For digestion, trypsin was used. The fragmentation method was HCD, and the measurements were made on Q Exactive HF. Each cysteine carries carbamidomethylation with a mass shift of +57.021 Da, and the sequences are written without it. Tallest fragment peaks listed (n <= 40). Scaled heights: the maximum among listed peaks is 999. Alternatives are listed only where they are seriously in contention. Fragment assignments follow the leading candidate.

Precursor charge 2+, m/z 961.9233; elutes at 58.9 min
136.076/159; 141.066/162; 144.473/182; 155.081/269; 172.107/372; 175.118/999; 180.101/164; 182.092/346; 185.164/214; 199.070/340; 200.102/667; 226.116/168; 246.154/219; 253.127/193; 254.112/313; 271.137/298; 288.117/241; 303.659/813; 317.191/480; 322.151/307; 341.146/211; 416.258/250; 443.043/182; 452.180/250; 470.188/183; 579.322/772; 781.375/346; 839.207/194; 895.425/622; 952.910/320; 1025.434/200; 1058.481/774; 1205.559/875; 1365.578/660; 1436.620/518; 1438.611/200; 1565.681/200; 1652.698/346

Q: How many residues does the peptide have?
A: It has 17 residues.

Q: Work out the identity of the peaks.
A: 175.118 is y1 +R | 246.154 is y2 +A | 317.191 is y3 +A | 416.258 is y4 +V | 579.322 is y5 +Y | 781.375 is y7 +SD | 895.425 is y8 +N | 1058.481 is y9 +Y | 1205.559 is y10 +F | 1365.578 is y11 +C | 1436.620 is y12 +A | 1565.681 is y13 +E | 1652.698 is y14 +S | 200.102 is b2 +QA | 271.137 is b3 +A | 182.092 is b2-H2O | 253.127 is b3-H2O | 254.112 is b3-NH3 | 341.146 is b4-NH3 | 470.188 is b5-NH3 | 172.107 is a2 | 952.910 is p-H2O++ | 288.117 is internal ASE | 136.076 is imm(Y)

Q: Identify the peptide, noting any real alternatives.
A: QAASEACFYNSDYVAAR (secure, 99%)

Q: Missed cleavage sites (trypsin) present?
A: There are none.

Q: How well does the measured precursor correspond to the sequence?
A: theoretical_mz=961.9205; error=+2.9 ppm.

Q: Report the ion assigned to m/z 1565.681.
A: The peak at m/z 1565.681 belongs to y13, i.e. the last 13 residues (EACFYNSDYVAAR), charge 1+.